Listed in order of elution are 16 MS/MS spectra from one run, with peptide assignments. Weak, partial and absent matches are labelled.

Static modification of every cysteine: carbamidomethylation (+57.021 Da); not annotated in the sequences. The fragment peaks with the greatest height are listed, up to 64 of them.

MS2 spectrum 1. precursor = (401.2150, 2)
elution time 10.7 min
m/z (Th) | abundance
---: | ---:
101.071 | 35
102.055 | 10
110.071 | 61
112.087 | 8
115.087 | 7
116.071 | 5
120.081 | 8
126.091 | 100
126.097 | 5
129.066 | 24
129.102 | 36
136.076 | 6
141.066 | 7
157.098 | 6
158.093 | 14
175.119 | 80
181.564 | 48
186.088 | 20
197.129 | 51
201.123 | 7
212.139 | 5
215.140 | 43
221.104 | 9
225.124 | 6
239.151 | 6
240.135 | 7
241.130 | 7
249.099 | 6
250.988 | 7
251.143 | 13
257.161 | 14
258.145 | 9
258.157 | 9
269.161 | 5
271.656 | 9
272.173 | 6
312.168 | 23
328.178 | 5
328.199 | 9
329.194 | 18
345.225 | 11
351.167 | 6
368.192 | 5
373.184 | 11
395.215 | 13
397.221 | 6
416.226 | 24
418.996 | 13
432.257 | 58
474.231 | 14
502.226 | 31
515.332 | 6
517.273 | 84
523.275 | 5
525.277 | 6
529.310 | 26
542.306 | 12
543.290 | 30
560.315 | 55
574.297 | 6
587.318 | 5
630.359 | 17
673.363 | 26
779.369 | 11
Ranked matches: {"GAGVTSPGR": "90%"}
Fragment matches: 101.07 -> a2 | 112.09 -> imm R-NH3 | 129.07 -> b2 | 158.09 -> a3 | 175.12 -> y1 | 186.09 -> b3 | 240.14 -> int(GVT-H2O) | 258.15 -> int(GVT) | 312.17 -> y3-NH3 | 328.18 -> y7-H2O(2+) | 329.19 -> y3 | 368.19 -> b5-H2O | 416.23 -> y4 | 517.27 -> y5 | 673.36 -> y7

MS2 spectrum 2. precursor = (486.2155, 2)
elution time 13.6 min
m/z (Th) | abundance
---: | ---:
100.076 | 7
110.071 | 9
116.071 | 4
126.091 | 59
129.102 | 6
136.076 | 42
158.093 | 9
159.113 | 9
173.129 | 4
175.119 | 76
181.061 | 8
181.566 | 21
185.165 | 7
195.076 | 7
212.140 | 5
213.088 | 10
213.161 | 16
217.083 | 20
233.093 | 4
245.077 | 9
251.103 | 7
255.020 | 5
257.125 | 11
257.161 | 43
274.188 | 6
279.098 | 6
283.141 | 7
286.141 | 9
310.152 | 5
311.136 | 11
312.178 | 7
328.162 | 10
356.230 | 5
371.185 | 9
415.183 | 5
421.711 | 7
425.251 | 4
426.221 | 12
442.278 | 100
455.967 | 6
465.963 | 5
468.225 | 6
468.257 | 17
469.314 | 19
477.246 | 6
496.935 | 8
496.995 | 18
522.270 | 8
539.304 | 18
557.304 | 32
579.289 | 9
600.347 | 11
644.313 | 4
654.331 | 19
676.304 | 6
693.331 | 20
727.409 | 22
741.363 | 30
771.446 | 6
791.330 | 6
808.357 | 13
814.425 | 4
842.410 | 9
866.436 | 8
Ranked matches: {"YDNGPSYR": "90%"}
Fragment matches: 136.08 -> imm Y | 158.09 -> y1-NH3 | 175.12 -> y1 | 251.10 -> a2 | 279.10 -> b2 | 522.27 -> y4 | 579.29 -> y5 | 676.30 -> y6-NH3 | 693.33 -> y6 | 791.33 -> y7-NH3 | 808.36 -> y7

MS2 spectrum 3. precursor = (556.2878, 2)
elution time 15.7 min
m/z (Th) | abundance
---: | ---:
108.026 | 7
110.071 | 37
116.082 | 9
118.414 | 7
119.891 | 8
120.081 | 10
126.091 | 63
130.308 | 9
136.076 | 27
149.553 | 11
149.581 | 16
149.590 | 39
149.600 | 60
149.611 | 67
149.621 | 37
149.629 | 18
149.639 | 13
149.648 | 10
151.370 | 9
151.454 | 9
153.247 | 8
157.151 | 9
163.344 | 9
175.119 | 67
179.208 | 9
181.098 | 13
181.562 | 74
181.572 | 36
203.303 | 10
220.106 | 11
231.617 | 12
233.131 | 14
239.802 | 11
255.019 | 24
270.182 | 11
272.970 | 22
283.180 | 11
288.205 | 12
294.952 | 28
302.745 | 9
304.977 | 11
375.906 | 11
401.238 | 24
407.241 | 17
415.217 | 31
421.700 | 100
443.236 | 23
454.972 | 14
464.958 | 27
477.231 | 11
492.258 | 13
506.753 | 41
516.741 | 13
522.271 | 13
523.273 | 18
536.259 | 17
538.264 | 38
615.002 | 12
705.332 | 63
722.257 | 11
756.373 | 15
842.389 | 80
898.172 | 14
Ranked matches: {"VK[+42.0106]HFDNGPR": "75%"}
Fragment matches: 110.07 -> imm H | 120.08 -> imm F | 126.09 -> imm K(ac)-NH3 | 175.12 -> y1 | 270.18 -> b2 | 407.24 -> b3 | 421.70 -> y7(2+) | 443.24 -> y4 | 506.75 -> y8(2+) | 705.33 -> y6 | 842.39 -> y7

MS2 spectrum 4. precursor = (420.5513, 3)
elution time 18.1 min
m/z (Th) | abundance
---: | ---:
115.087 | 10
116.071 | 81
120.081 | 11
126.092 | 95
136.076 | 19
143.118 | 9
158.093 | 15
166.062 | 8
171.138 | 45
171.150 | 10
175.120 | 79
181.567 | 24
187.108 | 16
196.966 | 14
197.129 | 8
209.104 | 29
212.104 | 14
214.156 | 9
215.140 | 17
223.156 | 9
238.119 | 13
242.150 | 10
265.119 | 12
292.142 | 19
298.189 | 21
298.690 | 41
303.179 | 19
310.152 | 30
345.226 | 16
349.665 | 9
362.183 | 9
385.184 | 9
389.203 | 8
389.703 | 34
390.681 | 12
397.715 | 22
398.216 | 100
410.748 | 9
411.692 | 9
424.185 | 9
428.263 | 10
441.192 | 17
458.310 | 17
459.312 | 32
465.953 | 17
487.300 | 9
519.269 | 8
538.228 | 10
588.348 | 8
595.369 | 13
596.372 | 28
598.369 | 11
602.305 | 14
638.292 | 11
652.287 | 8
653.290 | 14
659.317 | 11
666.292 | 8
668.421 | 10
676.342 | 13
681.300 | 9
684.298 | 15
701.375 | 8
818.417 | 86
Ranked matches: unknown

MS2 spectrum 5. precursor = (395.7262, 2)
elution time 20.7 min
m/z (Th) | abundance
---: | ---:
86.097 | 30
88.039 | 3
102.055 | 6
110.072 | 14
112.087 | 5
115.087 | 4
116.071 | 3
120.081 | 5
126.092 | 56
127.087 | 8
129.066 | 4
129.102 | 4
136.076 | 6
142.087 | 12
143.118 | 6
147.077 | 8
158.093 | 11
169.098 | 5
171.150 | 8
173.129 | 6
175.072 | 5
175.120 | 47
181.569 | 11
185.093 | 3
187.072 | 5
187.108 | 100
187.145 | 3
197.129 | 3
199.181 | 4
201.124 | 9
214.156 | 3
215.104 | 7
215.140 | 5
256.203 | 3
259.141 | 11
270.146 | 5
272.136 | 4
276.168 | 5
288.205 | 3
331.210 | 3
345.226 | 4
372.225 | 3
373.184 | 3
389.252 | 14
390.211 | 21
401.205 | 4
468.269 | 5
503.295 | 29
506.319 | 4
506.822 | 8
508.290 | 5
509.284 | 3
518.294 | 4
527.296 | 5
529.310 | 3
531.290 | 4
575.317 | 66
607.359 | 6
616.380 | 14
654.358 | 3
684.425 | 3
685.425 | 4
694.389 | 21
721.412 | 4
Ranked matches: {"SSLLTNR": "60%"}
Fragment matches: 86.10 -> imm L/I | 112.09 -> imm R-NH3 | 147.08 -> a2 | 158.09 -> y1-NH3 | 175.07 -> b2 | 175.12 -> y1 | 270.15 -> b3-H2O | 272.14 -> y2-NH3 | 373.18 -> y3-NH3 | 390.21 -> y3 | 503.30 -> y4 | 616.38 -> y5

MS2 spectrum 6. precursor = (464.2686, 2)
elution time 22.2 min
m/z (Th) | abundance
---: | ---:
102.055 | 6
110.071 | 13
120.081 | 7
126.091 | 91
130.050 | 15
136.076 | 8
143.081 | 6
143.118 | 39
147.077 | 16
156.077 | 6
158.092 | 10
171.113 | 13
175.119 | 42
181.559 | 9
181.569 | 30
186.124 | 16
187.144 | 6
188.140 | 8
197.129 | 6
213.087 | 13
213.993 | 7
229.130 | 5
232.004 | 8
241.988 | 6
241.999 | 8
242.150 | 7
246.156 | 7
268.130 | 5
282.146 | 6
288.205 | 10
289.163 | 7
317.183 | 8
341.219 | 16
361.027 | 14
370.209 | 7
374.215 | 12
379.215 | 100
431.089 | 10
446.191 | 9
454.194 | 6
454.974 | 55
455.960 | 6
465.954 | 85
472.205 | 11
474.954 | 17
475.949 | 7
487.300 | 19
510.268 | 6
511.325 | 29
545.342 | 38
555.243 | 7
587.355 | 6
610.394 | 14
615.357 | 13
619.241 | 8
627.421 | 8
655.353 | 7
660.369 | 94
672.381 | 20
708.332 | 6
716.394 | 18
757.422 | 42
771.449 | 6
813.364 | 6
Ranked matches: {"AVPDSK[+42.0106]IR": "80%"}
Fragment matches: 126.09 -> imm K(ac)-NH3 | 143.12 -> a2 | 158.09 -> y1-NH3 | 171.11 -> b2 | 175.12 -> y1 | 288.21 -> y2 | 370.21 -> y6-H2O(2+) | 379.22 -> y6(2+) | 545.34 -> y4 | 660.37 -> y5 | 757.42 -> y6

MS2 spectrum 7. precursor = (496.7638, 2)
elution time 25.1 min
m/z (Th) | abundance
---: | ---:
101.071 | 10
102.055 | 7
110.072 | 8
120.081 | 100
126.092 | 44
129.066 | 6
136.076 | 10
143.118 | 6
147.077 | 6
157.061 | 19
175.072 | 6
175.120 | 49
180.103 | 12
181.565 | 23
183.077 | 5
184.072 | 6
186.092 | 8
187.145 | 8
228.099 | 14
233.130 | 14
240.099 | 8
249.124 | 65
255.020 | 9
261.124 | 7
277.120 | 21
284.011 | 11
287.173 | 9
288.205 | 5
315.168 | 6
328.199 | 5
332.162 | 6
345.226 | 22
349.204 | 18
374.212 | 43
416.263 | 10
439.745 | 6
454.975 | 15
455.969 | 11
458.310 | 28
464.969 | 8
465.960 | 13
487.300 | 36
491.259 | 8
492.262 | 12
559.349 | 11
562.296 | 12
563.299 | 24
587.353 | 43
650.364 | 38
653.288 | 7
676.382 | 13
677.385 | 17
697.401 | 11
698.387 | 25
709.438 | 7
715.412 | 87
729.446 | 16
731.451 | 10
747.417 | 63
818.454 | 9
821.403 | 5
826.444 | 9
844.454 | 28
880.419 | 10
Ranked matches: {"SSAPYALQR": "98%"}
Fragment matches: 101.07 -> imm Q | 136.08 -> imm Y | 147.08 -> a2 | 157.06 -> b2-H2O | 175.07 -> b2 | 175.12 -> y1 | 228.10 -> b3-H2O | 332.16 -> int(APY) | 374.21 -> y6(2+) | 416.26 -> y3 | 487.30 -> y4 | 650.36 -> y5 | 747.42 -> y6 | 818.45 -> y7

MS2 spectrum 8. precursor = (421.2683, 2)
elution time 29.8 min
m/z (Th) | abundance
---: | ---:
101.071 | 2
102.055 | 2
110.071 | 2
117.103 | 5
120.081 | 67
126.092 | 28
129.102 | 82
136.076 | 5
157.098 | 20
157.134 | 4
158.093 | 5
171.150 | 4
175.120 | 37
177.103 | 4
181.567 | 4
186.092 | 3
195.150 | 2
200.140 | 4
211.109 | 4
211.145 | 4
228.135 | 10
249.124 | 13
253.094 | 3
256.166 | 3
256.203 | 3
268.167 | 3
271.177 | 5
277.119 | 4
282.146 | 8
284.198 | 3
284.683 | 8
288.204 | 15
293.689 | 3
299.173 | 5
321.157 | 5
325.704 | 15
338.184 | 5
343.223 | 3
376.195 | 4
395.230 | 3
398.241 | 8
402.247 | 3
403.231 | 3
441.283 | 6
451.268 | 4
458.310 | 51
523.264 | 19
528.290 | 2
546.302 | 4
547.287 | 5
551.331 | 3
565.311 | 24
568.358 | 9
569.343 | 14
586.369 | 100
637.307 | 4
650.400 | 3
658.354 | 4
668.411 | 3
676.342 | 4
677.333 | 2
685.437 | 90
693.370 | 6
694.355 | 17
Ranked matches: {"GVVQK[+42.0106]LR": "90%"}
Fragment matches: 101.07 -> imm Q | 126.09 -> imm K(ac)-NH3 | 129.10 -> a2 | 157.10 -> b2 | 158.09 -> y1-NH3 | 175.12 -> y1 | 200.14 -> int(VQ-CO) | 228.14 -> int(VQ) | 256.17 -> b3 | 256.20 -> int(K[+42.0106]L-CO) | 271.18 -> y2-NH3 | 284.20 -> int(K[+42.0106]L) | 288.20 -> y2 | 293.69 -> y4(2+) | 299.17 -> int(QK[+42.0106]) | 343.22 -> y5(2+) | 398.24 -> int(VQK[+42.0106]) | 441.28 -> y3-NH3 | 458.31 -> y3 | 568.36 -> y4-H2O | 569.34 -> y4-NH3 | 586.37 -> y4 | 668.41 -> y5-NH3 | 685.44 -> y5

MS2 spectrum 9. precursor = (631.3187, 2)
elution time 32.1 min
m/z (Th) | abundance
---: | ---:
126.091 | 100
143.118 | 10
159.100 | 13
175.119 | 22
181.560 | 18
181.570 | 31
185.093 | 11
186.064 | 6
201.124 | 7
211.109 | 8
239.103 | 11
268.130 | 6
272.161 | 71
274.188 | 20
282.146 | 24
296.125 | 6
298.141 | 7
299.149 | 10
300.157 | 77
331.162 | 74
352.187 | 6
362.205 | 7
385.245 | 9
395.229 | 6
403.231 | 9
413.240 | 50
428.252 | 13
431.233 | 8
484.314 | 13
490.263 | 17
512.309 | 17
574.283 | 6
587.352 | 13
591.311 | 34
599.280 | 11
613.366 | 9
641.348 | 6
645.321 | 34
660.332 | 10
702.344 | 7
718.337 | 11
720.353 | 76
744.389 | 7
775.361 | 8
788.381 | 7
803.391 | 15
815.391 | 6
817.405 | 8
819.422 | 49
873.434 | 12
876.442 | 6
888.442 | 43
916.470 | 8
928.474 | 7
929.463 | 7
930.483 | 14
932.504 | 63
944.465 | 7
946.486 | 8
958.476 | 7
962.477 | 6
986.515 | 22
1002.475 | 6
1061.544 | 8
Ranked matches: {"K[+42.0106]ELEEREMR": "45%"}
Fragment matches: 126.09 -> imm K(ac)-NH3 | 143.12 -> a1 | 175.12 -> y1 | 272.16 -> a2 | 282.15 -> b2-H2O | 300.16 -> b2 | 385.25 -> a3 | 395.23 -> b3-H2O | 413.24 -> b3 | 574.28 -> y4-NH3 | 591.31 -> y4 | 702.34 -> y5-H2O | 720.35 -> y5 | 944.47 -> y7-H2O | 962.48 -> y7

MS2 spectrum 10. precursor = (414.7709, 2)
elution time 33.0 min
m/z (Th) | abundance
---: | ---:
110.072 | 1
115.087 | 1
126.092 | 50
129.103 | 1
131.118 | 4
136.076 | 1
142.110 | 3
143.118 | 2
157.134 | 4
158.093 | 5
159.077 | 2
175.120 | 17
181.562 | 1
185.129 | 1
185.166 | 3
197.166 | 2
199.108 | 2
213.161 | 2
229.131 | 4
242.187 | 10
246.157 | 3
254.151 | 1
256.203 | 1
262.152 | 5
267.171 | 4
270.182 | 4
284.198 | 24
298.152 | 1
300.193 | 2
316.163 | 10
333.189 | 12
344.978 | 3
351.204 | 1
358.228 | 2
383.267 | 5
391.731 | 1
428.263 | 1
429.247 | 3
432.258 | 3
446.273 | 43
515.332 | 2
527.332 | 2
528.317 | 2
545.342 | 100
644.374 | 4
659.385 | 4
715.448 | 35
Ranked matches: {"LK[+42.0106]VLSAR": "98%"}
Fragment matches: 126.09 -> imm K(ac)-NH3 | 143.12 -> imm K(ac) | 158.09 -> y1-NH3 | 159.08 -> int(SA) | 175.12 -> y1 | 185.17 -> int(VL-CO) | 213.16 -> int(VL) | 229.13 -> y2-NH3 | 242.19 -> int(K[+42.0106]V-CO) | 246.16 -> y2 | 256.20 -> a2 | 267.17 -> b2-NH3 | 270.18 -> int(K[+42.0106]V) | 284.20 -> b2 | 300.19 -> int(VLS) | 316.16 -> y3-NH3 | 333.19 -> y3 | 358.23 -> y6(2+) | 383.27 -> b3 | 428.26 -> y4-H2O | 429.25 -> y4-NH3 | 446.27 -> y4 | 527.33 -> y5-H2O | 528.32 -> y5-NH3 | 545.34 -> y5 | 715.45 -> y6

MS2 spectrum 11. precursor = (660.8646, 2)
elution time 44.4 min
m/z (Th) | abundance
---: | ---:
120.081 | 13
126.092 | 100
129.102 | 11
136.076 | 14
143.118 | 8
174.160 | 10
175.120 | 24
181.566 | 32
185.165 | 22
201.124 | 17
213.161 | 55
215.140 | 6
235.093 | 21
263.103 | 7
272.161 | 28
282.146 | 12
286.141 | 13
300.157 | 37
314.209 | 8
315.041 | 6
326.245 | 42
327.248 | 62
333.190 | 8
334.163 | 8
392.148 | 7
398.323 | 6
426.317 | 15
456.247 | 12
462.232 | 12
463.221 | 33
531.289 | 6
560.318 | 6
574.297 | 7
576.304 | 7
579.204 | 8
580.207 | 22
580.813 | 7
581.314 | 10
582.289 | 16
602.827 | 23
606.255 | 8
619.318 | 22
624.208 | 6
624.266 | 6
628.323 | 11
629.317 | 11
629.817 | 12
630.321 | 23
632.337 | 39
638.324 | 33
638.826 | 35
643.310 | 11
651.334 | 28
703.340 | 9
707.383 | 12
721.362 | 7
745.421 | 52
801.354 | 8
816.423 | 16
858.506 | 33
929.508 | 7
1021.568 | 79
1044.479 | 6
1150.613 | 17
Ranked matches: no peptide assigned

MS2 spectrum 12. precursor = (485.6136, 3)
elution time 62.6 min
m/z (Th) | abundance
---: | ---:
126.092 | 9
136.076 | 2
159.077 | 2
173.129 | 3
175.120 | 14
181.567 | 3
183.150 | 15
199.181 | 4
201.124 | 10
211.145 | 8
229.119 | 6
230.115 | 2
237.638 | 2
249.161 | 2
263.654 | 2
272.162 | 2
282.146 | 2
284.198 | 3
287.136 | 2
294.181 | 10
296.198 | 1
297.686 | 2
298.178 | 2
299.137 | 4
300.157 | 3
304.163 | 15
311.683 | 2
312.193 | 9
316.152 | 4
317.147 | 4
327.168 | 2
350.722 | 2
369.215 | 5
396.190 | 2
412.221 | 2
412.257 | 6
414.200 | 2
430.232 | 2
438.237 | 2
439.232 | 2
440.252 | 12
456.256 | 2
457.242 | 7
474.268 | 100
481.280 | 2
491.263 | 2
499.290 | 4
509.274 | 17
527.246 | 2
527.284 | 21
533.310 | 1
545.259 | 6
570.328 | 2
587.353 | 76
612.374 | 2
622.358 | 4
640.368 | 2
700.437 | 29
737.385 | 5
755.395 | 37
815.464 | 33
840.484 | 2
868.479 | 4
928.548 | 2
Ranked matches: {"LK[+42.0106]DQIVETRTPI": "60%"}
Fragment matches: 126.09 -> imm K(ac)-NH3 | 211.15 -> y2-H2O | 284.20 -> b2 | 294.18 -> y5(2+) | 311.68 -> b5-H2O(2+) | 312.19 -> y3-H2O | 414.20 -> int(K[+42.0106]DQ) | 456.26 -> int(TRTP) | 499.29 -> a4 | 509.27 -> b4-H2O | 527.28 -> b4 | 570.33 -> y5-NH3 | 587.35 -> y5 | 612.37 -> a5 | 622.36 -> b5-H2O | 640.37 -> b5 | 815.46 -> y7 | 840.48 -> a7 | 868.48 -> b7 | 928.55 -> y8

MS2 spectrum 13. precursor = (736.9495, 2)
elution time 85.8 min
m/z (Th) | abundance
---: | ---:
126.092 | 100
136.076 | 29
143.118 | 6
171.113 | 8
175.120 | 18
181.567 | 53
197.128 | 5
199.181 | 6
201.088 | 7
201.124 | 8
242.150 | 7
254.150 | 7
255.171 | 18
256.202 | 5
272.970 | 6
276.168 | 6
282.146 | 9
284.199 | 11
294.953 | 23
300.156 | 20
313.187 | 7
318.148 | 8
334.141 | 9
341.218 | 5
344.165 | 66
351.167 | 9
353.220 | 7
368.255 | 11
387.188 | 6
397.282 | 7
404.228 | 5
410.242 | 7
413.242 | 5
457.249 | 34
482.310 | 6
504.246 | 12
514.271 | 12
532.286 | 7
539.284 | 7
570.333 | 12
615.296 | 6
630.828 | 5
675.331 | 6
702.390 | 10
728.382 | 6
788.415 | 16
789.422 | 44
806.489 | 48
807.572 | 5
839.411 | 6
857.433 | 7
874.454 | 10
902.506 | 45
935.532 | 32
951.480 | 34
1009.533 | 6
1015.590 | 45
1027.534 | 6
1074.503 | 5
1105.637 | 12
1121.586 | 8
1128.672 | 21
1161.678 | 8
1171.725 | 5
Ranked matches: {"[+42.0106]-VLLK[+42.0106]EPVQPLPR": "85%"}
Fragment matches: 126.09 -> imm K(ac)-NH3 | 143.12 -> imm K(ac) | 175.12 -> y1 | 255.17 -> b2 | 368.26 -> b3 | 482.31 -> y4 | 806.49 -> y7 | 935.53 -> y8 | 1105.64 -> y9

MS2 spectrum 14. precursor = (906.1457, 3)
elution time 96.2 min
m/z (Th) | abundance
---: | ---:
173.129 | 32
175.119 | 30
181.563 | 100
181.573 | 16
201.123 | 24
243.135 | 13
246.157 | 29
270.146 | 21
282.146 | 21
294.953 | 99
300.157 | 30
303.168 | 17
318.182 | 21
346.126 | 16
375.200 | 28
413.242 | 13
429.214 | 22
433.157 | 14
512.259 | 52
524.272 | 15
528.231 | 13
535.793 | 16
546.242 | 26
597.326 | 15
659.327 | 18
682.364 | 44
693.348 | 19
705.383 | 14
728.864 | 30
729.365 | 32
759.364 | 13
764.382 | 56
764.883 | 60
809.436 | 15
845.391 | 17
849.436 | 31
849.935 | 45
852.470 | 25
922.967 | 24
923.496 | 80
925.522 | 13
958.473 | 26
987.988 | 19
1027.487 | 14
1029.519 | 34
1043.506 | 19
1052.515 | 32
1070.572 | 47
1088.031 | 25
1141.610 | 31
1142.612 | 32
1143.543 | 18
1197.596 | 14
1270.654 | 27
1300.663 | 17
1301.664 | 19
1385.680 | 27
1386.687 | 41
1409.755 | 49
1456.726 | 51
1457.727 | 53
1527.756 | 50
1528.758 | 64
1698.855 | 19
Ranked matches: no reliable match

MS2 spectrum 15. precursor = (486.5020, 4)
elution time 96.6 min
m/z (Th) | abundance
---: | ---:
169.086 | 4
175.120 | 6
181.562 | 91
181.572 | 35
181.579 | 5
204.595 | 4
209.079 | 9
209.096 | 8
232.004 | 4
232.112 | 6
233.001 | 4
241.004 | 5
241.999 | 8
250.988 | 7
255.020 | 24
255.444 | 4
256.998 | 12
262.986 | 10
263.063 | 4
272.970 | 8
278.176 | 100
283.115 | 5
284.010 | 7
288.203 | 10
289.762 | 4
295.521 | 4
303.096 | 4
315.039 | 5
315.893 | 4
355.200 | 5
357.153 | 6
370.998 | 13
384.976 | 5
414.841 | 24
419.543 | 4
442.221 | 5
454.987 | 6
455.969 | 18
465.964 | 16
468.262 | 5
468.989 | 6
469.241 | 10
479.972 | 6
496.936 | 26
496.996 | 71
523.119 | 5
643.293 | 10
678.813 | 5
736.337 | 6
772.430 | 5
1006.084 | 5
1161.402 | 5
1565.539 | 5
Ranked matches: unknown

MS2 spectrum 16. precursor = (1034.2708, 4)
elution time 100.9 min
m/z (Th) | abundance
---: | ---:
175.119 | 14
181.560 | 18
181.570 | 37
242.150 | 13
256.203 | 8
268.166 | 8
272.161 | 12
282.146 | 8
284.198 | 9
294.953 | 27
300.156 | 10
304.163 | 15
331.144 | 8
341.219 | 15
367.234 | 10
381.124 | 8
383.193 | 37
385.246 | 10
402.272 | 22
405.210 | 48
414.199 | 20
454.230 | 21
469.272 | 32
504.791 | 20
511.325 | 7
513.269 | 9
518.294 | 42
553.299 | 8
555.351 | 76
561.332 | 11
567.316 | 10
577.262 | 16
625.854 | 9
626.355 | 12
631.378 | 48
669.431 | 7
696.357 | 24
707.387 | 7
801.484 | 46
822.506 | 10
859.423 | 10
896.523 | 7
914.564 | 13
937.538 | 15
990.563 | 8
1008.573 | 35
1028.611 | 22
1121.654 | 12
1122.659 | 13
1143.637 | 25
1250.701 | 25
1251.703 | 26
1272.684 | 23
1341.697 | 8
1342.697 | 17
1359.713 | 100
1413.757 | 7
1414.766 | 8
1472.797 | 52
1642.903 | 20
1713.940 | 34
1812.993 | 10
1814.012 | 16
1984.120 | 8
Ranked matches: unassigned

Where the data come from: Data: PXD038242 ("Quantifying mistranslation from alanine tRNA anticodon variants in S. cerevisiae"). The sample was prepared from Saccharomyces cerevisiae. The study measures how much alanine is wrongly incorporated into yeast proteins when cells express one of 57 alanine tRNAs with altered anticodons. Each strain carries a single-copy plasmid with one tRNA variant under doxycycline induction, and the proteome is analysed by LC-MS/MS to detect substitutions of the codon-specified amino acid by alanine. Digest: trypsin. MS2 spectra: HCD, acquired on Orbitrap Eclipse.